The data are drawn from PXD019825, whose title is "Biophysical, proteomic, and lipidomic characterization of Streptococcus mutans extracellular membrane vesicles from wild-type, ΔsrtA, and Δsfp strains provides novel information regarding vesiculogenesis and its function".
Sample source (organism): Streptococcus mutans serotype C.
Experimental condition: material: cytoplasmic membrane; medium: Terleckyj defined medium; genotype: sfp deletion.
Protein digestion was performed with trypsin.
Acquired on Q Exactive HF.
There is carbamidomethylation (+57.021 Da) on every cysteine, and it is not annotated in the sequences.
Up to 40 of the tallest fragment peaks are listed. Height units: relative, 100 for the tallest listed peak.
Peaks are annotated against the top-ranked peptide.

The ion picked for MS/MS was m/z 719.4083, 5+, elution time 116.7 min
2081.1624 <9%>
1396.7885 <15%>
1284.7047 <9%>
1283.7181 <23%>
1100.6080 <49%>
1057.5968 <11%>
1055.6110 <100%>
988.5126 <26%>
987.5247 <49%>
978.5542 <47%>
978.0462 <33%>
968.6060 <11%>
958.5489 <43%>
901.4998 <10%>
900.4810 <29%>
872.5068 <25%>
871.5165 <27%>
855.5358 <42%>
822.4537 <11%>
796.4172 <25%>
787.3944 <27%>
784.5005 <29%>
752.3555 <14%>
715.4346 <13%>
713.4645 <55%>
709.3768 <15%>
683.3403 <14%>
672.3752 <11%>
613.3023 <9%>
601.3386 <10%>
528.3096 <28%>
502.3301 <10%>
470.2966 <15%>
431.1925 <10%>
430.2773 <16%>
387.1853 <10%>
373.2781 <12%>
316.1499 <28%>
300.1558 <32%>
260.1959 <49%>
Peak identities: {"430.2773": "y4", "713.4645": "y7", "784.5005": "y8", "855.5358": "y9", "613.3023": "b6-NH3"}
Match: QASMVLGAQAVKDGKADAVLSAGNTGALLAAGLLVVGR
Match probability: 60%
Close rivals: none close
Precursor neutral mass: 3592.005 Da
Apparently also in the isolation window: TVDALMKLDLPSGVNVEIKL (3+, m/z 719.07): y2 260.1959, b3 316.1499, y3 373.2781, b4 387.1853, y6 715.4346, y8 871.5165, y9 958.5489, y10 1055.6110, y12 1283.7181